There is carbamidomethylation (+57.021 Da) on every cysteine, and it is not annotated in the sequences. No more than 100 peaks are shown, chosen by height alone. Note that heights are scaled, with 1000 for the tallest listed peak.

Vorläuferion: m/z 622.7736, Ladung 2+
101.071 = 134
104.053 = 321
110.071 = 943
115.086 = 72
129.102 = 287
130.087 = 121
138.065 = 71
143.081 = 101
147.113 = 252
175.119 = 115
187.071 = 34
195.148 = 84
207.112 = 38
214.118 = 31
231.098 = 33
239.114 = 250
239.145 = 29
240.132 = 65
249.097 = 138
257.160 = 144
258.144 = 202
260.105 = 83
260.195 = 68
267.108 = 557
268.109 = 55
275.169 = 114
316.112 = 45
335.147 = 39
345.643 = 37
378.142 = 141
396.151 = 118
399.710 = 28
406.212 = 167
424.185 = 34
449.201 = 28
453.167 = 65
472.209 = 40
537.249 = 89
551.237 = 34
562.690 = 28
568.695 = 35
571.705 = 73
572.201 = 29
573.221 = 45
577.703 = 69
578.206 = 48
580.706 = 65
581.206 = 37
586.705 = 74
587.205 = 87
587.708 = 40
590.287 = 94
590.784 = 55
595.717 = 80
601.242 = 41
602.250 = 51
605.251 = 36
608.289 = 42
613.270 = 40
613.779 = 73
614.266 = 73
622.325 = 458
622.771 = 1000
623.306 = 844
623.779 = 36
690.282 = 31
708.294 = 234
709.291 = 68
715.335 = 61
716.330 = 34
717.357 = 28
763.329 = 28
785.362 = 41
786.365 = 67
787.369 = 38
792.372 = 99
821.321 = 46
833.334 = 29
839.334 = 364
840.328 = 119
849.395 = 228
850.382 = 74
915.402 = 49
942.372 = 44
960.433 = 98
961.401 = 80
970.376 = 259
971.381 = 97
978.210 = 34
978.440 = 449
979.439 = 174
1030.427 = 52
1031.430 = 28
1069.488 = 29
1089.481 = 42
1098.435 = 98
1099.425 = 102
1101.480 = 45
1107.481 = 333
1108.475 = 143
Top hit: HEEGPSAMMQK
Estimated confidence: 99%
Precursor mass error: +0.1 ppm
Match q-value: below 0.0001
Measured neutral mass: 1243.533 Da
Assigned peaks: 101.07 = immonium Q; 104.05 = immonium M; 110.07 = immonium H; 129.10 = y1-H2O; 130.09 = y1-NH3; 147.11 = y1; 187.07 = int(EG); 239.11 = a2; 249.10 = b2-H2O; 257.16 = y2-H2O; 258.14 = y2-NH3; 260.11 = int(MQ); 267.11 = b2; 268.11 = b2 iso1; 275.17 = y2; 316.11 = int(EEG); 345.64 = b7-H2O++; 378.14 = b3-H2O; 396.15 = b3; 406.21 = y3; 537.25 = y4; 608.29 = y5; 622.77 = parent++; 690.28 = b7-H2O; 708.29 = b7; 709.29 = b7 iso1; 792.37 = y7; 821.32 = b8-H2O; 839.33 = b8; 849.40 = y8; 960.43 = y9-H2O; 961.40 = y9-NH3; 970.38 = b9; 971.38 = b9 iso1; 978.44 = y9; 979.44 = y9 iso1; 1098.44 = b10; 1107.48 = y10; 1108.48 = y10 iso1

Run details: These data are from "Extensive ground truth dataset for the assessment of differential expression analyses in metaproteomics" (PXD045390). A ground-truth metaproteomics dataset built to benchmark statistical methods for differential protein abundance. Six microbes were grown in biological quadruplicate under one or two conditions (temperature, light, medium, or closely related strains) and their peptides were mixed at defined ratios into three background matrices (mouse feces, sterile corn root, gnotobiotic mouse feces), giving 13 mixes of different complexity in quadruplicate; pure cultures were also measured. Protease: trypsin. Instrument: Orbitrap Exploris 480, HCD.